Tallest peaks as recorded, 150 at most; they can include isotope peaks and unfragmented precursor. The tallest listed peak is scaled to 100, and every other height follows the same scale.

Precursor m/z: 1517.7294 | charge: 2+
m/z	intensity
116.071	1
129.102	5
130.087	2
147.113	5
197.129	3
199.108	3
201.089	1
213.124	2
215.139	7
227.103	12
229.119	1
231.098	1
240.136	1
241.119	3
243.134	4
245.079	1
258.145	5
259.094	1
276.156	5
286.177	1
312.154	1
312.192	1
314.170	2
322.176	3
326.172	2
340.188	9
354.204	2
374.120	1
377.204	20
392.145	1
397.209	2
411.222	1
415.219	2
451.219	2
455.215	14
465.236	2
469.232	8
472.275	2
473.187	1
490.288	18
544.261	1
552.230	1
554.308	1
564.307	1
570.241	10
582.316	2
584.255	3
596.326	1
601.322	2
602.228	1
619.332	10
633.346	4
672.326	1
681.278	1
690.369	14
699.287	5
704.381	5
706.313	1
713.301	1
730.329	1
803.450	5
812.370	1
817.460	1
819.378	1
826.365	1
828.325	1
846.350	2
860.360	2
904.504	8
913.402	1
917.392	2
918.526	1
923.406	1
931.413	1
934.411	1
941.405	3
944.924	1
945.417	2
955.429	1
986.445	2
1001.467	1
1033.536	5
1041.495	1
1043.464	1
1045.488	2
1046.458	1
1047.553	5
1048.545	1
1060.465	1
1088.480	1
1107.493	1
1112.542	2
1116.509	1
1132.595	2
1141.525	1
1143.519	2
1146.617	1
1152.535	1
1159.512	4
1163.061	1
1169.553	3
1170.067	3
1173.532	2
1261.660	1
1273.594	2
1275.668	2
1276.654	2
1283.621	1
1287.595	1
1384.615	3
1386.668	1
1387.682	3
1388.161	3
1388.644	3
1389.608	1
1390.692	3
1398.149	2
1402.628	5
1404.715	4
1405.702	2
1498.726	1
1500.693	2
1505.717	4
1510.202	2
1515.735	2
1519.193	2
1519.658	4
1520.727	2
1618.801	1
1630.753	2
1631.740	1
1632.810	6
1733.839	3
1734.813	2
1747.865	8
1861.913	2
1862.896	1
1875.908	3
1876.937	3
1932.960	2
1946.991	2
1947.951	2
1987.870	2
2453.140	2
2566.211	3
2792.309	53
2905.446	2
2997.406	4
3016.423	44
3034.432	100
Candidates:
  ELPELDDEFAKDIDEEVE[+14.0157]TLAELTEK (confidence 0.60)
  ELPELDDEFAKDIDEE[+14.0157]VETLAELTEK (confidence 0.30)
Same sequence; the site is what is uncertain.
Ion assignments, taking the likeliest candidate: 147.11 is y1, 276.16 is y2, 377.20 is y3, 490.29 is y4, 619.33 is y5, 690.37 is y6, 803.45 is y7, 904.50 is y8, 1047.55 is y9, 1146.62 is y10, 1275.67 is y11, 1404.72 is y12, 1632.81 is y14, 1747.87 is y15, 1875.91 is y16, 1946.99 is y17, 1169.55 is y20 2+, 2453.14 is y21, 2566.21 is y22, 1283.62 is y22 2+, 2792.31 is y24, 2905.45 is y25, 243.13 is b2, 340.19 is b3, 469.23 is b4, 582.32 is b5, 812.37 is b7, 941.41 is b8, 1088.48 is b9, 1159.51 is b10, 1287.60 is b11, 1402.63 is b12, 1515.74 is b13, 1630.75 is b14, 944.92 is b16 2+, 1987.87 is b17, 1116.51 is b19 2+, 129.10 is y1-H2O, 130.09 is y1-NH3, 258.15 is y2-H2O, 472.28 is y4-H2O, 601.32 is y5-H2O, 1387.68 is y12-NH3, 1388.16 is y24-NH3 2+, 322.18 is b3-H2O, 451.22 is b4-H2O, 564.31 is b5-H2O, 923.41 is b8-H2O, 1141.53 is b10-H2O, 1384.62 is b12-H2O, 1498.73 is b13-NH3, 1107.49 is b19-H2O 2+, 215.14 is a2, 312.19 is a3, 199.11 is int(PE-CO), 201.09 is int(AE), 227.10 is int(PE), 229.12 is int(LD), 231.10 is int(TE), 245.08 is int(DE), 259.09 is int(EE), 286.18 is int(TLA), 314.17 is int(LAE), 374.12 is int(DEE), 392.15 is int(DEF), 415.22 is int(TLAE), 455.22 is int(PELD), 473.19 is int(ELDD), 570.24 is int(PELDD), 699.29 is int(PELDDE)

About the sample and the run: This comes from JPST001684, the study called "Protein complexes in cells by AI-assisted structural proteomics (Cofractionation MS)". Source species: Bacillus subtilis subsp. subtilis str. 168. Conditions of this sample: strain: 168. The peptides come from proteins digested with trypsin. MS used: Q Exactive.